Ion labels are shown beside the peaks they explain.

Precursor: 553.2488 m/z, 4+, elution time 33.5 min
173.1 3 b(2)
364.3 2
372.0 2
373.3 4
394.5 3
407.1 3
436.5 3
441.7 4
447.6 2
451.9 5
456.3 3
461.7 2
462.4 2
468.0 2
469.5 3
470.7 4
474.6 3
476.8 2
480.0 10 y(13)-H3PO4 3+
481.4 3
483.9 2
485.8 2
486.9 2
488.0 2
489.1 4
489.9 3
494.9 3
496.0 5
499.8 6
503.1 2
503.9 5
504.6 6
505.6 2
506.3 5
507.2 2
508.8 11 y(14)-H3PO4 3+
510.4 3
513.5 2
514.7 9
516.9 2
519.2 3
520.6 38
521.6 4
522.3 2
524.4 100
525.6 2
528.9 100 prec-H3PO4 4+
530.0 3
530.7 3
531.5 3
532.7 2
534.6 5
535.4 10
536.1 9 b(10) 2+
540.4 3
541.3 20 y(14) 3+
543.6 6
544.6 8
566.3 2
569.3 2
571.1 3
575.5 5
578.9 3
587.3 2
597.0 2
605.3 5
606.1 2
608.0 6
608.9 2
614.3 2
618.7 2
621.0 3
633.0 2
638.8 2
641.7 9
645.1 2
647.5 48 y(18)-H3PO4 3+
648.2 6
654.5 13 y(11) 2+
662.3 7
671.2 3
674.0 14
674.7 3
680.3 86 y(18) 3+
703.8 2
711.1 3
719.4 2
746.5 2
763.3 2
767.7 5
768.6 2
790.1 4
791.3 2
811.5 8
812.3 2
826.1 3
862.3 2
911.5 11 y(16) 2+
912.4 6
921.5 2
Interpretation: TASESISNLS[+79.9663]EAGS[+79.9663]VKKGER
Probability: 0.80
Next best: TASES[+79.9663]ISNLSEAGS[+79.9663]VKKGER [0.10]; TASESIS[+79.9663]NLSEAGS[+79.9663]VKKGER [0.05]
From protein: CAP-Gly domain-containing linker protein 1 (Clip1, Q922J3)
Observed mass: 2208.966 Da

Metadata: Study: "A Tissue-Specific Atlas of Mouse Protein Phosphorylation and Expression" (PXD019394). Derived from Mus musculus. The sample: run type: fraction series; material: testis; extract: phosphopeptides, SCX-IMAC enrichment; fraction: 10. Peptides were generated by digestion with trypsin. Acquisition details: instrument LTQ Orbitrap, fragmentation CID. Fragment masses are of low resolution, good to about 0.5 m/z.